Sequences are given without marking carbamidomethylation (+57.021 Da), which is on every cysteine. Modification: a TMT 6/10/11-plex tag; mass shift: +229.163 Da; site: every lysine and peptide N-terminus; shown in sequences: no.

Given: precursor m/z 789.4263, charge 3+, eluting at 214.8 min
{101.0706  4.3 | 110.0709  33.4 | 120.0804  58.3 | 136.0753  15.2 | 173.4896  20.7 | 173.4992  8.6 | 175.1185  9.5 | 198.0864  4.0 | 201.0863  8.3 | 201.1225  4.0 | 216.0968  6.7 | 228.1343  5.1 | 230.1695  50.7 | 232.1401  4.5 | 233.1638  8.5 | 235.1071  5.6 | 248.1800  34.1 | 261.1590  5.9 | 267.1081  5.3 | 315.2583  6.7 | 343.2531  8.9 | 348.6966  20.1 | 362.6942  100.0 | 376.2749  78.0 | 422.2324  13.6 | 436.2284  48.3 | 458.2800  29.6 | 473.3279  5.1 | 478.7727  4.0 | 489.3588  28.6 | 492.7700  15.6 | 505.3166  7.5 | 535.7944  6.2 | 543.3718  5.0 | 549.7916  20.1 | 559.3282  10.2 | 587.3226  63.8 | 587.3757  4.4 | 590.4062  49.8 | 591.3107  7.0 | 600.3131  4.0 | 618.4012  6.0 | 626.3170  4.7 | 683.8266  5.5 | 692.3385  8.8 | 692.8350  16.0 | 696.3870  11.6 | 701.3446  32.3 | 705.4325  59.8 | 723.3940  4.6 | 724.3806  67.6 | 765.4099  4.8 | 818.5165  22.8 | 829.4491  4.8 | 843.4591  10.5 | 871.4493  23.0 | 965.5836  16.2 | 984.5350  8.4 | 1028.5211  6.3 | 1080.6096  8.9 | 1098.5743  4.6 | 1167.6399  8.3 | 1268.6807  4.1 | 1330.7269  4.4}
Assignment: LN(deam)EHFLNTSDFLDTIK
Assignment confidence: very high, 99%
Calculated monoisotopic mass: 2365.2571 Da | Mass error: -0.0 ppm | Bonds covered: 15 of 15 | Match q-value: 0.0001 | Observed mass: 2365.257 Da | Residues whose order the peaks leave open: none
Assignments:
immonium H 110.0709
immonium F 120.0804
NT-H2O internal 198.0864
NT internal 216.0968
LN internal 228.1343
intact tag 230.1695
FL-CO internal 233.1638
FL internal 261.1590
EH internal 267.1081
a1 315.2583
b1 343.2531
b4++ 362.6942
y1 376.2749
b5++ 436.2284
b2 458.2800
y2 489.3588
b6++ 492.7700
b7++ 549.7916
a3 559.3282
b3 587.3226
y3 590.4062
b8-H2O++ 591.3107
b8++ 600.3131
b10-H2O++ 692.3385
b10-NH3++ 692.8350
a4 696.3870
b10++ 701.3446
y4 705.4325
b4 724.3806
y5 818.5165
a5 843.4591
b5 871.4493
y6 965.5836
b6 984.5350
y7 1080.6096
b7 1098.5743
y8 1167.6399
y9 1268.6807

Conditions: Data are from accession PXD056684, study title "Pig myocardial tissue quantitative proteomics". The material is from Sus scrofa domesticus. Experimental condition: strain: Large White; material: myocardial tissue. Proteins were proteolysed with trypsin. MS instrument: Orbitrap Fusion | fragmentation: HCD.